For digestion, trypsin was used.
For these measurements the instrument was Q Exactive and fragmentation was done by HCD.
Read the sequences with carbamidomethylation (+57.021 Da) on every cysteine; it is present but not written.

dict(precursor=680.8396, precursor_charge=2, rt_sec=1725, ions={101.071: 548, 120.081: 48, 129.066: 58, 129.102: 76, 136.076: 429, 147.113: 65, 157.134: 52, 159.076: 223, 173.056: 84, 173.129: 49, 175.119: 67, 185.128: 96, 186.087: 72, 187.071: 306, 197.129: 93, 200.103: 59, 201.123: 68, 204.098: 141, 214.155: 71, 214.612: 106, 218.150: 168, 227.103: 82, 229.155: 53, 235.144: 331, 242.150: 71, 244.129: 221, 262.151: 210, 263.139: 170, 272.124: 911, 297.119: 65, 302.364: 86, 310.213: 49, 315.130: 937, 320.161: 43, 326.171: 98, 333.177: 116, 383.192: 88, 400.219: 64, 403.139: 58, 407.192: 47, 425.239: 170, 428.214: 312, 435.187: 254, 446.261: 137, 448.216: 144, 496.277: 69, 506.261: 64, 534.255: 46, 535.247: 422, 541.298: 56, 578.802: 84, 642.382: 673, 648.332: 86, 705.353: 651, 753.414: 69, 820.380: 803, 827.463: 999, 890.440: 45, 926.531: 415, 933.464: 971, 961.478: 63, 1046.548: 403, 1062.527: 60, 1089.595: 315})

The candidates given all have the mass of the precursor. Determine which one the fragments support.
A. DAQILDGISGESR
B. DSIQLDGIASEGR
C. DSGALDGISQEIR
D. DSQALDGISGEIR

A

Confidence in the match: very high, 99%
Peak assignments:
101.07 → imm. Q
159.08 → a2
173.13 → int(IS-CO)
175.12 → y1
187.07 → b2
200.10 → int(AQ)
201.12 → int(IS)
214.16 → int(QI-CO)
242.15 → int(QI)
262.15 → y2
297.12 → b3-H2O
315.13 → b3
400.22 → a4
428.21 → b4
448.22 → y4
535.25 → y5
541.30 → b5
578.80 → y11-H2O^2+
648.33 → y6
705.35 → y7
820.38 → y8
933.46 → y9
1046.55 → y10
Likely interfering peptide: DGVYVGQPVLDAK, charge 2, m/z 680.86; its peaks: y1 147.11, b2 173.06, y2 218.15, b3 272.12, y3 333.18, b4 435.19, y4 446.26, b5 534.26, y6 642.38, y8 827.46, y9 926.53, y10 1089.60